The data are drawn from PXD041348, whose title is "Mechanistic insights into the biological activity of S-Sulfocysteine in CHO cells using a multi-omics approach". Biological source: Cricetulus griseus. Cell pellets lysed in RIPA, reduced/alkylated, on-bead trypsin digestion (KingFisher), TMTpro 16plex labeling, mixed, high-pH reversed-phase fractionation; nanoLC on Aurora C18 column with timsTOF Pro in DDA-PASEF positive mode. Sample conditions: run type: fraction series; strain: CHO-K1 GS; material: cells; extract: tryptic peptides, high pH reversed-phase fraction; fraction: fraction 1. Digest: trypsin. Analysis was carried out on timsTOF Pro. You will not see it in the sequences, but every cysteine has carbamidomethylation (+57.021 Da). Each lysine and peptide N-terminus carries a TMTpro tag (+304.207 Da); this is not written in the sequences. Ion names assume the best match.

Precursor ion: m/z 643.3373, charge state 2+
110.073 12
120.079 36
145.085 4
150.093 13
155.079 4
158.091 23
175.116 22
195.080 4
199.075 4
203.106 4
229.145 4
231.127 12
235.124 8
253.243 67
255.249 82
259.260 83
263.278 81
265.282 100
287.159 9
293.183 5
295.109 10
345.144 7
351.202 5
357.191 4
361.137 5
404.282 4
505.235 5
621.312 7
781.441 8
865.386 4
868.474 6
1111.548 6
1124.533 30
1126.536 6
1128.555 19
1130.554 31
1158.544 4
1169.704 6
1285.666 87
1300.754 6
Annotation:
  175.116 y1
  505.235 y4
  404.282 b1
  781.441 b4
  868.474 b5
  1111.548 b7
  158.091 y1-NH3
  1285.666 precursor
  120.079 imm. F
Matches:
  VFTESQDR, 0.90
Modifications: only the fixed ones
Elemental formula: C49[13C]7H89N13[15N]2O19
Backbone bonds with an ion: 4 of 7
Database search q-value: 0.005
Protein: Phospholipase A-2-activating protein (Plaa, G3HH63)
Location: 296-303
Residues the ladder does not order: F2-E4, Q6-D7